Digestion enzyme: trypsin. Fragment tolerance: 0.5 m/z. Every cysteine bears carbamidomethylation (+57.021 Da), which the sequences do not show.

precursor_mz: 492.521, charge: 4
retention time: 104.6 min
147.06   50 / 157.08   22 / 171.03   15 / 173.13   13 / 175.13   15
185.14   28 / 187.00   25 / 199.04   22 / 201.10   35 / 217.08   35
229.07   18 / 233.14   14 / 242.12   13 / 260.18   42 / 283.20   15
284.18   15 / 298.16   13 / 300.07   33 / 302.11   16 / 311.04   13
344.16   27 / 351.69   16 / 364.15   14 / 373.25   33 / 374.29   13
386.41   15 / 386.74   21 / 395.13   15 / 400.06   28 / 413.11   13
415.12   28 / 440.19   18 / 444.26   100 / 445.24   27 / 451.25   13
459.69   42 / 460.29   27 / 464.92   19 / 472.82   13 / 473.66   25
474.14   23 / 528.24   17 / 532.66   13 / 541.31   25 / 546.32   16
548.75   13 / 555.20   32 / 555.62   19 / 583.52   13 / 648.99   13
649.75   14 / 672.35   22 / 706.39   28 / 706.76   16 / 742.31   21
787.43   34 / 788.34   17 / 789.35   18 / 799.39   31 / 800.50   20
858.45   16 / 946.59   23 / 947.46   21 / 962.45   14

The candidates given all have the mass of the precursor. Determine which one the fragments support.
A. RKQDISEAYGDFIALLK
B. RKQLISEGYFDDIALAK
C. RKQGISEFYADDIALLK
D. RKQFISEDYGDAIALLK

C fits best. How many b and y ions match? 12 for A, 7 for B, 18 for C and 9 for D.

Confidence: secure
Explained peaks: 147.06 y(1); 242.12 y(2)-H2O; 260.18 y(2); 373.25 y(3); 444.26 y(4); 445.24 y(4) isotope; 473.66 b(8)++; 555.20 b(9)++; 649.75 y(11)++; 672.35 y(6); 787.43 y(7); 788.34 y(7) isotope; 799.39 b(7); 800.50 b(7) isotope; 858.45 y(8)